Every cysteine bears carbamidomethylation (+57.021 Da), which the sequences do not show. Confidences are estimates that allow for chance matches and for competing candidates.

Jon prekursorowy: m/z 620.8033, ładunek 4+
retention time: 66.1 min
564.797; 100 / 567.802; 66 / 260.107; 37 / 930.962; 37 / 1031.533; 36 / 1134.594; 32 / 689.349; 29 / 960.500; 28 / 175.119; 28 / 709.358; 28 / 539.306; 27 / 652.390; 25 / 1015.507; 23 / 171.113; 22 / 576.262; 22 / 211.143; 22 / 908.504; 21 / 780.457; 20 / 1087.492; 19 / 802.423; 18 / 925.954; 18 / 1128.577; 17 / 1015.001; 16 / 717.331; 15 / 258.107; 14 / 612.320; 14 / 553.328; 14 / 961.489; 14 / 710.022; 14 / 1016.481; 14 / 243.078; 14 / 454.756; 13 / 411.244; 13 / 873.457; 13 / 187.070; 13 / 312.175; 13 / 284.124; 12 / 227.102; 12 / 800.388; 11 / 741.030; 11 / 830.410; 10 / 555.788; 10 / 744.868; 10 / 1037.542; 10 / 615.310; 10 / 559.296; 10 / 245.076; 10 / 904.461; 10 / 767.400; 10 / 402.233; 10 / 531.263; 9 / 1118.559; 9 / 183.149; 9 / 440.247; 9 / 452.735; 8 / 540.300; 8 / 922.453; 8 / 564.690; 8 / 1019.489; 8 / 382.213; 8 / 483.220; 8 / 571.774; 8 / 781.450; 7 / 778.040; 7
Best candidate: MQAGEIGEMKDGVPEGAQLQVHR (prob. 99%)
Modifications: none
Error: -4.3 ppm
Bonds covered: 12 of 22
Precursor neutral mass: 2479.184 Da
Residues the ladder does not order: M1-Q2, A3-I6, G7-M9, K10-V13, G16-A17
Fragment matches: 175.119 y1, 243.078 b2-NH3, 258.107 internal AGE, 260.107 b2, 284.124 internal PEG, 312.175 y2, 382.213 y6-NH3^2, 411.244 y3, 454.756 y8^2, 483.220 internal PEGAQ, 539.306 y4, 559.296 y10-NH3^2, 567.802 y10^2, 652.390 y5, 741.030 y21^3, 767.400 y14^2, 780.457 y6, 908.504 y8, 925.954 y17^2, 1037.542 y9, 1134.594 y10
Likely co-fragmented peptide: LPASALLGEENK (2+, m/z 621.34): 211.143 b2, 440.247 b5, 576.262 y5, 689.349 y6, 802.423 y7, 960.500 y9, 1031.533 y10

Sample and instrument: Organism(s): Cricetulus griseus. Sample conditions: strain: CHO-K1 (monoclonal antibody producing); material: cells; medium: SFM-II; treatment: 37 °C (no shift). Digestion was done with trypsin. How were the spectra acquired? On Orbitrap Eclipse, using HCD.